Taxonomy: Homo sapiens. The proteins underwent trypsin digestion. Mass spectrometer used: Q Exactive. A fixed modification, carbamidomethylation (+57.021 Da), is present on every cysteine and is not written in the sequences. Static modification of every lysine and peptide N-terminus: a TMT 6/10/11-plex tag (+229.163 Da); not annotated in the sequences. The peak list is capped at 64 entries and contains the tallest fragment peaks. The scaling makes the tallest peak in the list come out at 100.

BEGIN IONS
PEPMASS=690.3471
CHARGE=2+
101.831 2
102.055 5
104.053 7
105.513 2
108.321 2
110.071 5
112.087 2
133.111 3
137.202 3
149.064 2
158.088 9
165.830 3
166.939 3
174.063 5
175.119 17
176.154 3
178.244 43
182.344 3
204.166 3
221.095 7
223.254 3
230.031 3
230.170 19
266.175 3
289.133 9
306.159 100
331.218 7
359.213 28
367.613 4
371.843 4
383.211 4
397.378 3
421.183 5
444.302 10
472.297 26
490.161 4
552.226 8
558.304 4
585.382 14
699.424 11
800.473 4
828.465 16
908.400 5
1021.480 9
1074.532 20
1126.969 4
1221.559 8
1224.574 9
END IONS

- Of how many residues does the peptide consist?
  It has 9 residues.

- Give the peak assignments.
  175.119 y1
306.159 y2
421.183 y3
552.226 y4
908.400 y7
1021.480 y8
359.213 b1
472.297 b2
585.382 b3
699.424 b4
828.465 b5
1074.532 b7
289.133 y2-NH3
331.218 a1
444.302 a2
800.473 a5
490.161 internal NEMD
102.055 imm E
104.053 imm M
112.087 imm R-NH3
230.170 intact tag

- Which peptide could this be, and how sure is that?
  EIINEMDMR, 0.99

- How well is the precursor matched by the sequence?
  Referenced to the computed m/z of 690.3467, the error is +0.6 ppm.

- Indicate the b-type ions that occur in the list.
  b1, b2, b3, b4, b5 and b7.

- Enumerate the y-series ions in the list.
  y1, y2, y3, y4, y7 and y8.